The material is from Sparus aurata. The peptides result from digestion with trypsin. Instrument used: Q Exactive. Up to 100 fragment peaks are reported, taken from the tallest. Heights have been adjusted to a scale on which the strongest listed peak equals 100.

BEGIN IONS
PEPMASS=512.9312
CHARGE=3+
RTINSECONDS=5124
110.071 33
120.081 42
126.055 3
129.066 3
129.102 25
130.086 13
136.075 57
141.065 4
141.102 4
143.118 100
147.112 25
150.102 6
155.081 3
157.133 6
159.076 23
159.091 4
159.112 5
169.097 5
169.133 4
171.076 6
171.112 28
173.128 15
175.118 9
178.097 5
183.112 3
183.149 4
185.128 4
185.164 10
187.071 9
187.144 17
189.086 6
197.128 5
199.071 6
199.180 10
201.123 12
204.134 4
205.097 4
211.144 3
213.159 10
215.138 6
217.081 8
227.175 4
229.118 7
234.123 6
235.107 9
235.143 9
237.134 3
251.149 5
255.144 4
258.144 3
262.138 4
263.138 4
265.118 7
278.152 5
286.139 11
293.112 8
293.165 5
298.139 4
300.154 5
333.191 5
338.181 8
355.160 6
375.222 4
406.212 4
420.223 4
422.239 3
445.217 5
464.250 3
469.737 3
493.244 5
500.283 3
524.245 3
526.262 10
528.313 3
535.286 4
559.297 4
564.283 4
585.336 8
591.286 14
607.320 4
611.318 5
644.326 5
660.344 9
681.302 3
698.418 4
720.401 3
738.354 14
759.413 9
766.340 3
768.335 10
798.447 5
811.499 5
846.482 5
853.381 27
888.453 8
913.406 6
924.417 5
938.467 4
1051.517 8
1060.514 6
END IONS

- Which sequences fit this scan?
  ESVGIYEVTHQFK (0.90)

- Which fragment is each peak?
  147.11,y1
422.24,y3
559.30,y4
660.34,y5
759.41,y6
888.45,y7
1051.52,y8
526.26,y8^2
611.32,y10^2
217.08,b2
129.10,y1-H2O
130.09,y1-NH3
199.07,b2-H2O
298.14,b3-H2O
355.16,b4-H2O
189.09,a2
338.18,internal VTH
110.07,H immonium
120.08,F immonium
136.08,Y immonium

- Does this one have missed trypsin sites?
  No.

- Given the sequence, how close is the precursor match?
  Against the calculated m/z of 512.9279, the error is +6.3 ppm.

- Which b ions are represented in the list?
  b2.

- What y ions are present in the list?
  y1, y3, y4, y5, y6, y7, y8 and y10.